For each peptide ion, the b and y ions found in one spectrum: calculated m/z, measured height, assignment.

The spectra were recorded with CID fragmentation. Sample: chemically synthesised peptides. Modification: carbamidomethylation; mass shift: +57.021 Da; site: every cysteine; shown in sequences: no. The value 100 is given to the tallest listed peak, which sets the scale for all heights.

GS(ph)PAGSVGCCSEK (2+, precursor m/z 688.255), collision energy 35
363.187 3 y3
393.117 4 b4
523.218 6 y4
527.718 1 y10 2+
537.170 3 b6
576.245 100 y11 2+
636.239 4 b7
659.744 7 y12 2+
740.270 55 y6
839.339 21 y7
926.371 15 y8
983.392 30 y9
1054.429 6 y10
1229.396 2 b12

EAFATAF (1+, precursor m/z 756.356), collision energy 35
237.123 1 y2
338.171 3 y3
348.155 3 b3
409.208 5 y4
419.193 10 b4
520.240 27 b5
556.277 13 y5
591.277 100 b6

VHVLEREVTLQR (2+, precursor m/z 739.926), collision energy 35
237.135 86 b2
303.178 11 y2
336.203 99 b3
367.719 1 b6 2+
416.262 20 y3
432.240 3 b7 2+
449.287 16 b4
451.264 58 y7 2+
481.775 8 b8 2+
515.786 8 y8 2+
517.309 37 y4
532.298 14 b9 2+
572.328 17 y9 2+
578.330 54 b5
588.840 13 b10 2+
616.378 91 y5
621.862 36 y10 2+
652.870 23 b11 2+
690.391 30 y11 2+
734.431 12 b6
745.420 43 y6
863.473 54 b7
901.521 56 y7
962.542 43 b8
1030.564 6 y8
1063.589 17 b9
1143.648 5 y9
1176.674 40 b10
1242.716 3 y10
1304.732 100 b11

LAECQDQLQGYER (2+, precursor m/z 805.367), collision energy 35
304.162 13 y2
314.171 3 b3
467.225 12 y3
474.202 4 b4
524.246 100 y4
602.260 7 b5
648.786 25 y10 2+
652.305 58 y5
713.307 23 y11 2+
717.287 17 b6
748.825 7 y12 2+
765.389 37 y6
845.346 12 b7
893.448 25 y7
958.430 22 b8
1008.474 37 y8
1086.488 39 b9
1136.533 16 y9
1143.510 6 b10
1296.564 14 y10
1306.573 12 b11
1425.606 3 y11
1435.616 9 b12

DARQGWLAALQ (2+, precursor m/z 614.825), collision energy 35
260.160 25 y2
331.198 16 y3
343.172 5 b3
357.670 5 b6 2+
402.235 18 y4
414.212 8 b7 2+
449.730 7 b8 2+
471.231 9 b4
485.249 54 b9 2+
515.319 21 y5
521.793 5 y9 2+
528.253 16 b5
541.791 100 b10 2+
557.312 17 y10 2+
701.398 6 y6
714.332 26 b6
758.420 6 y7
827.416 37 b7
886.478 7 y8
898.453 52 b8
969.490 62 b9
1082.574 89 b10

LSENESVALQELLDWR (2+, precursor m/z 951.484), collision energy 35
361.198 38 y2
444.209 2 b4
476.225 25 y3
573.251 5 b5
589.309 17 y4
660.284 2 b6
702.393 19 y5
759.352 11 b7
830.389 7 b8
831.436 31 y6
851.426 3 y14 2+
894.942 2 y15 2+
943.473 5 b9
959.495 30 y7
1071.532 12 b10
1072.579 41 y8
1143.616 100 y9
1200.574 11 b11
1242.684 13 y10
1313.658 12 b12
1329.716 24 y11
1426.742 14 b13
1458.759 4 y12
1541.769 23 b14
1572.802 2 y13
1727.849 6 b15

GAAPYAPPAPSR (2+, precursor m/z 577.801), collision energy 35
359.204 6 y3
460.219 3 b5
478.253 100 y9 2+
513.772 18 y10 2+
527.294 2 y5
531.256 50 b6
624.346 59 y6
628.309 1 b7
695.383 6 y7
796.399 7 b9
858.447 2 y8
955.500 6 y9

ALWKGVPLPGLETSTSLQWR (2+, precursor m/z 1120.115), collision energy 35
499.303 2 b4
556.324 4 b5
610.817 1 y10 2+
639.328 1 y11 2+
655.393 21 b6
681.893 2 b13 2+
689.373 2 y5
744.396 1 y13 2+
752.445 2 b7
842.457 1 y15 2+
865.529 9 b8
870.968 2 y16 2+
877.453 4 y7
935.015 8 y17 2+
962.582 1 b9
978.500 6 y8
1019.604 2 b10
1028.055 7 y18 2+
1033.059 1 b19 2+
1084.597 3 y19 2+
1107.543 4 y9
1132.688 1 b11
1220.627 1 y10
1261.730 3 b12
1277.648 2 y11
1374.701 32 y12
1487.785 1 y13
1550.858 1 b15
1584.838 100 y14
1683.906 4 y15
1740.928 16 y16
1879.032 1 b18

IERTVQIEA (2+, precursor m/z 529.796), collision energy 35
219.098 6 y2
243.134 9 b2
300.179 2 b5 2+
332.182 6 y3
364.208 2 b6 2+
399.235 4 b3
420.751 10 b7 2+
460.240 4 y4
473.254 2 y8 2+
485.272 100 b8 2+
500.283 4 b4
599.351 7 b5
660.356 2 y6
727.410 19 b6
816.457 3 y7
840.494 29 b7

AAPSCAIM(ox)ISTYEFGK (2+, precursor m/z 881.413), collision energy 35
351.203 2 y3
480.245 2 y4
643.309 2 y5
671.318 3 b7
718.333 1 y12 2+
744.356 3 y6
810.376 100 y14 2+
818.354 2 b8
831.388 9 y7
931.438 5 b9
944.472 3 y8
1018.470 1 b10
1091.508 6 y9
1204.592 3 y10
1275.629 2 y11
1282.581 2 b12
1411.623 2 b13
1435.660 1 y12
1558.692 2 b14

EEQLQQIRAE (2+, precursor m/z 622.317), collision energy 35
219.098 7 y2
259.092 2 b2
375.199 100 y3
387.151 5 b3
488.283 36 y4
493.275 14 y8 2+
500.235 5 b4
513.272 18 b8 2+
548.791 14 b9 2+
557.796 2 y9 2+
616.341 6 y5
628.294 2 b5
744.400 35 y6
756.352 12 b6
857.484 15 y7
869.436 34 b7
985.543 5 y8
1025.537 13 b8
1096.575 2 b9

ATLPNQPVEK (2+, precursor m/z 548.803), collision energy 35
276.155 2 y2
286.176 2 b3
406.219 78 y7 2+
462.761 77 y8 2+
472.277 12 y4
513.285 1 y9 2+
600.335 2 y5
625.330 7 b6
714.378 3 y6
811.431 100 y7
821.452 2 b8
924.515 6 y8
950.494 4 b9

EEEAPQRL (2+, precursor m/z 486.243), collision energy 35
257.161 4 y4 2+
259.092 2 b2
288.203 6 y2
357.201 1 y6 2+
388.135 2 b3
416.262 2 y3
420.696 3 b7 2+
459.172 3 b4
513.314 100 y4
584.352 9 y5
713.394 5 y6